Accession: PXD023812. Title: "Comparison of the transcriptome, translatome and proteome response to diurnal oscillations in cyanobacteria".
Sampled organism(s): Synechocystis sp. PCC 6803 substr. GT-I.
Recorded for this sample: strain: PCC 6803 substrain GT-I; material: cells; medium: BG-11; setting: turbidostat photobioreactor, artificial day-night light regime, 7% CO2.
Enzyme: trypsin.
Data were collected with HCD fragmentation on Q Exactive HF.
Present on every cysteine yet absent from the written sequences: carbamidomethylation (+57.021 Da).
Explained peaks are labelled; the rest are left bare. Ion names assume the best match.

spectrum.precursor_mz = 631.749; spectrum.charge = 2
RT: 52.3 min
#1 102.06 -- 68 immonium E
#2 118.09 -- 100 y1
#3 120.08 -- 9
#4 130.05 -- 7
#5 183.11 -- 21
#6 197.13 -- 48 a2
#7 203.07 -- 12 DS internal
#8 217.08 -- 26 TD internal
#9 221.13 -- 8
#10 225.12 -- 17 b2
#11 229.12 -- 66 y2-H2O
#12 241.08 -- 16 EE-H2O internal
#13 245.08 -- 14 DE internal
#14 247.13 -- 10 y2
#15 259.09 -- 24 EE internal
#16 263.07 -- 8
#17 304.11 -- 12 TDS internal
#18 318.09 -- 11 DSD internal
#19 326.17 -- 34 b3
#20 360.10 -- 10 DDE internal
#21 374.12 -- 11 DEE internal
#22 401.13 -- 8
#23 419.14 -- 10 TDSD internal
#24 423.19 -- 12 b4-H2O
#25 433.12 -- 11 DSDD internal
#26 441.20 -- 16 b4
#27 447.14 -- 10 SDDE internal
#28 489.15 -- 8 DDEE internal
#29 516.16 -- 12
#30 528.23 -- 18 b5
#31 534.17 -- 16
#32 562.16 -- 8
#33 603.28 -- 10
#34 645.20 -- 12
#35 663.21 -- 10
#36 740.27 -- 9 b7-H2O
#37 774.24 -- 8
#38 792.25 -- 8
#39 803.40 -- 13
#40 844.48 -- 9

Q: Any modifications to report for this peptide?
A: Yes, the peptide carries cyclisation to pyroglutamate on the N-terminus.

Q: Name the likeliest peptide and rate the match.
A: (pyro)-QITDSDDEEEV [near certain]

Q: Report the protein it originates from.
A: Sll0359 protein (sll0359, P74426), residues 145 to 155.